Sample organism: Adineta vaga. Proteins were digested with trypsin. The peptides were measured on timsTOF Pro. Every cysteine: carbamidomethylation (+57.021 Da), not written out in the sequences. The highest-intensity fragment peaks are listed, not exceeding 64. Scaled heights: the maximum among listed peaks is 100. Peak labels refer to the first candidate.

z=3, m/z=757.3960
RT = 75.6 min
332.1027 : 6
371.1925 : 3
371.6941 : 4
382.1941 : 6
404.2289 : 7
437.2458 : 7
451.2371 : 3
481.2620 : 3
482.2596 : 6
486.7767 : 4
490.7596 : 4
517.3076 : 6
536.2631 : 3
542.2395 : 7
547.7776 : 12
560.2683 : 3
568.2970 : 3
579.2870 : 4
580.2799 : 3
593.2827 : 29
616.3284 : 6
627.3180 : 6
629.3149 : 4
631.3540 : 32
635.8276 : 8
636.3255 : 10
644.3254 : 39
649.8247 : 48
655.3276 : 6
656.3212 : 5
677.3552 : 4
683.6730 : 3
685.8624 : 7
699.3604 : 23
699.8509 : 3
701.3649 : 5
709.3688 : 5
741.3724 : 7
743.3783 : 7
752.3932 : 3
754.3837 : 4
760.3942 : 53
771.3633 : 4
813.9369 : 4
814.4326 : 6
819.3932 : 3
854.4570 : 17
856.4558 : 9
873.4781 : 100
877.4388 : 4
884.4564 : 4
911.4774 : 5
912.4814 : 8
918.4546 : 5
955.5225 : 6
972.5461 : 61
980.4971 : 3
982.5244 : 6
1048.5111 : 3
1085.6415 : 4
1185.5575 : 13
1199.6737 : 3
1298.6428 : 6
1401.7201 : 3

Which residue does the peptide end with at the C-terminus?
Arginine, written R.

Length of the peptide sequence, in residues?
Residues: 19.

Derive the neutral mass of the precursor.
2269.166 Da, obtained as 3 × (m/z − 1.00728).

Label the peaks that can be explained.
GCN internal (332.1027), b6 2+ (371.1925), y6-H2O 2+ (371.6941), b3 (382.1941), y3 (404.2289), y7 2+ (437.2458), b4 (481.2620), y8 2+ (486.7767), y4 (517.3076), b9 2+ (536.2631), PLGCN internal (542.2395), b10 2+ (593.2827), a5 (616.3284), y5 (631.3540), b5 (644.3254), b11 2+ (649.8247), PLGCNL internal (655.3276), b12 2+ (699.3604), y12-H2O 2+ (699.8509), b6 (741.3724), y6-NH3 (743.3783), y6 (760.3942), y14 2+ (813.9369), y14 2+ M+1 (814.4326), b7 (854.4570), y7-NH3 (856.4558), y7 (873.4781), b15 2+ (877.4388), b8 (911.4774), y8-NH3 (955.5225), y8 (972.5461), y9 (1085.6415), b10 (1185.5575), y10 (1199.6737), b11 (1298.6428)

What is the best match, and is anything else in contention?
IHMVYPLGCNLVIENLQTR (99%)

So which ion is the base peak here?
The peak at m/z 873.4781 is y7: the last 7 residues (IENLQTR), charge 1+.

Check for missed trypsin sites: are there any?
The peptide contains none.

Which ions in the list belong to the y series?
y3, y4, y5, y6, y7, y8, y9, y10 and y14.